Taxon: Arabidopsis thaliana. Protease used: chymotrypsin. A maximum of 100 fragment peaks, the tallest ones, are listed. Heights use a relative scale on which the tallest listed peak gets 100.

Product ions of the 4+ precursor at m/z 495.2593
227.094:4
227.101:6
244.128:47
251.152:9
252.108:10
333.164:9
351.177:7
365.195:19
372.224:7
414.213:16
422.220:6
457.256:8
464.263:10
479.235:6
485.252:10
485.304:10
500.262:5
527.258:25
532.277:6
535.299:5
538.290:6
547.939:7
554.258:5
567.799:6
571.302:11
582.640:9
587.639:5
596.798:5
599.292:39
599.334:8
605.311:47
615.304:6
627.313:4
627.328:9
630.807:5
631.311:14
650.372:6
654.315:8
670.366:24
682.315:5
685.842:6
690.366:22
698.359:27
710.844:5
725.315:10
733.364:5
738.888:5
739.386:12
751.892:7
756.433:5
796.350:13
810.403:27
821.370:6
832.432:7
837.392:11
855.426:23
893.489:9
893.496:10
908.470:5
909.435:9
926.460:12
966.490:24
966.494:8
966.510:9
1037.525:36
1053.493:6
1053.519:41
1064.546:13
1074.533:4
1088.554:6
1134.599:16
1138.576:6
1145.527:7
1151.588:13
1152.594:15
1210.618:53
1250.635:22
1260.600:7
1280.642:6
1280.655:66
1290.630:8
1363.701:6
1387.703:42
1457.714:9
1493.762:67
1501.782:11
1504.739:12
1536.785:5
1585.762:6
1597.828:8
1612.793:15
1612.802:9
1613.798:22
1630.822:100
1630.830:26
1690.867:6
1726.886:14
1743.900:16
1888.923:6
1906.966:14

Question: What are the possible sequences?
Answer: AYIHNVAGVC[+57.0215]HRDLKPQ 0.99

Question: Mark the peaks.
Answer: y2 at 244.128 | y3 at 372.224 | y4 at 485.304 | y6 at 756.433 | y7 at 893.496 | y8 at 1053.519 | y8++ at 527.258 | y9 at 1152.594 | y10++ at 605.311 | y11 at 1280.655 | y12++ at 690.366 | y13 at 1493.762 | y14 at 1630.822 | y15 at 1743.900 | y16 at 1906.966 | b4 at 485.252 | b5 at 599.292 | b6 at 698.359 | y2-NH3 at 227.101 | y9-H2O++ at 567.799 | y10-NH3++ at 596.798 | y14-H2O at 1612.802 | y14-NH3 at 1613.798 | y15-NH3 at 1726.886 | b9-NH3 at 908.470 | a4 at 457.256 | a5 at 571.302 | a6 at 670.366 | internal-IH at 251.152 | internal-HN at 252.108 | internal-HNV at 351.177 | internal-IHN at 365.195 | internal-YIH at 414.213 | internal-IHNV at 464.263

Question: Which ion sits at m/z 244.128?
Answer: It is y2 at m/z 244.128: the last 2 residues (PQ), charge 1+.

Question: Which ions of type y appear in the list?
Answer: y2, y3, y4, y6, y7, y8, y9, y10, y11, y12, y13, y14, y15 and y16.